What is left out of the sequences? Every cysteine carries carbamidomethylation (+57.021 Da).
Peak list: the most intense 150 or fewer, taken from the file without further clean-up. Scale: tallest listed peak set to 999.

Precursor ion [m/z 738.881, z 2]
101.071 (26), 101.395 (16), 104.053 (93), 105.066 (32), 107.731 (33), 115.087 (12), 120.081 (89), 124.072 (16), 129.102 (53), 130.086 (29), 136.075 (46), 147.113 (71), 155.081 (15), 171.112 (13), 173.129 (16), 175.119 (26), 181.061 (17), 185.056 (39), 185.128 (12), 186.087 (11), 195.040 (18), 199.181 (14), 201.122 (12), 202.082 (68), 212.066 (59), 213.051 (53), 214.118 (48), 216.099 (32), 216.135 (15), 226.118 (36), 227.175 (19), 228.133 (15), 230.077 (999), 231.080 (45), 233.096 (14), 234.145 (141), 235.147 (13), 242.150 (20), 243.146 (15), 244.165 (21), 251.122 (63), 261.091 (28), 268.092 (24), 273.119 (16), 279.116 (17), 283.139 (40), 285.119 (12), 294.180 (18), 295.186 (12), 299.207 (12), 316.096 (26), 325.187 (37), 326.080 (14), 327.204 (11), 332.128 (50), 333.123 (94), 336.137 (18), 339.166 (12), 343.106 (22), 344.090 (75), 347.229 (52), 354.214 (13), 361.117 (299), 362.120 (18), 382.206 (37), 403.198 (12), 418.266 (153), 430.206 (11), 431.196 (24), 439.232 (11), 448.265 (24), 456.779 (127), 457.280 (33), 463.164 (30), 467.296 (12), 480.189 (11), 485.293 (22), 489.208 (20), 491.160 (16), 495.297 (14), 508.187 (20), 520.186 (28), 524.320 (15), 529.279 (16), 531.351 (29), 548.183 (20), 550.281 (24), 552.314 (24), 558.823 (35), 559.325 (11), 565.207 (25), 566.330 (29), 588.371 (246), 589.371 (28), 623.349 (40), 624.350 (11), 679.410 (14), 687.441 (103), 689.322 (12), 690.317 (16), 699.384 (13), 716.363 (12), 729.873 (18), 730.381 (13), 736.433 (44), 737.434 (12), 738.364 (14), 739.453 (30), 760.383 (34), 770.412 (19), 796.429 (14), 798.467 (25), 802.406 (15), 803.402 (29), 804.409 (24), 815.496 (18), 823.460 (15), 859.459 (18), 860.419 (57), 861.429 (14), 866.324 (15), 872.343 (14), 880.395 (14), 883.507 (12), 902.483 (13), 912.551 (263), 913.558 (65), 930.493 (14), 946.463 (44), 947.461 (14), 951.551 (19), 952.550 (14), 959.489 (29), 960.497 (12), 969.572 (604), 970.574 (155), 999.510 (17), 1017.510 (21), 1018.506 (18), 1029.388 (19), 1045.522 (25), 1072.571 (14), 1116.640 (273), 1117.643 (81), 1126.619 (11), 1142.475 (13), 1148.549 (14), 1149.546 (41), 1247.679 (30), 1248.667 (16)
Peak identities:
y1 +K	147.113
y2 +S	234.145
y3 +L	347.229
y4 +A	418.266
y5 +I	531.351
y6 +G	588.371
y7 +V	687.441
y8 +Q	815.496
y9 +P	912.551
y9^2	456.779
y10 +G	969.572
y10^2	485.293
y11 +F	1116.640
y11^2	558.823
y12 +M	1247.679
b2 +DN	230.077
b3 +M	361.117
b4 +F	508.187
b5 +G	565.207
y1-18	129.102
y1-17	130.086
y2-18	216.135
y8-17	798.467
y9-17^2	448.265
b2-18	212.066
b2-17	213.051
b3-18	343.106
b3-17	344.090
b4-17	491.160
b5-17	548.183
a2	202.082
a3	333.123
a4	480.189
precursor-18^2	729.873
int GP	155.081
int GI	171.112
int LS-28	173.129
int IA	185.128
int LS	201.122
int PQ	226.118
int QV	228.133
int GIA	242.150
int MF-28	251.122
int MF	279.116
int GPQ	283.139
int PQV	325.187
int MFG	336.137
int GPQV	382.206
int FGPQ	430.206
int PQVGIA	566.330
immonium Q	101.071
immonium M	104.053
immonium F	120.081
b2 13C	231.080
y2 13C	235.147
b3 13C	362.120
y9^2 13C	457.280
y11^2 13C	559.325
y6 13C	589.371
precursor-18^2 13C	730.381
y9 13C	913.558
y10 13C	970.574
y11 13C	1117.643
Matches:
1. DNMFGPQVGIALSK | 99%
Modifications: none
Matched intensity: 74%
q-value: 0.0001
Observed mass: 1475.747 Da
Residues whose order the peaks leave open: D1-N2

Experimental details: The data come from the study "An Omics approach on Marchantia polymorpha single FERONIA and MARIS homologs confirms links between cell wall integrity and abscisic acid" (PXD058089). Origin (species): Marchantia polymorpha. Conditions of this sample: run type: fraction series; material: thallus with rhizoids; pooled conditions: Tak-1, Tak-2, Mpfer-1, Mpmri-1; extract: strong cation exchange fractionation; fraction: SCX fraction 5. Protein digestion was performed with trypsin. The spectra come from Q Exactive Plus, and fragmentation was by HCD.